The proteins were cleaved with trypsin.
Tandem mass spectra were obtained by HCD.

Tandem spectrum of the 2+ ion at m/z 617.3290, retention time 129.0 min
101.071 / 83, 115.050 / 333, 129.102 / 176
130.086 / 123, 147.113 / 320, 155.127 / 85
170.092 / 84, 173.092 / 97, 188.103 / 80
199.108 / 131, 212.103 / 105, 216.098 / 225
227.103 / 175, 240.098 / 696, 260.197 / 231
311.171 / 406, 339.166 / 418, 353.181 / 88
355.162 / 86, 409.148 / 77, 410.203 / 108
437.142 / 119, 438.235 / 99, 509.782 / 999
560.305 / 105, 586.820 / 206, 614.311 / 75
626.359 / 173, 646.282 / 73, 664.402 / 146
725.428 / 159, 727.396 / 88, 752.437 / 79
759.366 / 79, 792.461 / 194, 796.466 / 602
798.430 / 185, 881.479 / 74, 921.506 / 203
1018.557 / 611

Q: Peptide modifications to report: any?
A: Yes, it has carbamylation on the N-terminus.

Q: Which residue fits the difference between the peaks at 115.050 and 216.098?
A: The spacing comes out at 101.048. That corresponds to threonine (T), residue mass 101.048.

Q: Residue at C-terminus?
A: K = lysine.

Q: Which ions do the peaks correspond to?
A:
- y1+, 147.11
- y2+, 260.20
- y5+, 664.40
- y6+, 792.46
- y7+, 921.51
- y8+, 1018.56
- y8++, 509.78
- y9++, 560.31
- b1+, 115.05
- b2+, 216.10
- y1-H2O+, 129.10
- y1-NH3+, 130.09
- a2+, 188.10
- int TP, 199.11
- int PE, 227.10
- int PEQ, 355.16
- int PEQYQ, 646.28
- int PEQYQI, 759.37
- Q immonium, 101.07

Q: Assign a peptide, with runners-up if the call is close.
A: (+43.01)-ATPEQYQILK
Chance of being right: 99%

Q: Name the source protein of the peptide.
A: Farnesyl pyrophosphate synthase (FDPS, P14324), residues 344 to 353.

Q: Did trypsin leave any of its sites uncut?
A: No missed cleavages.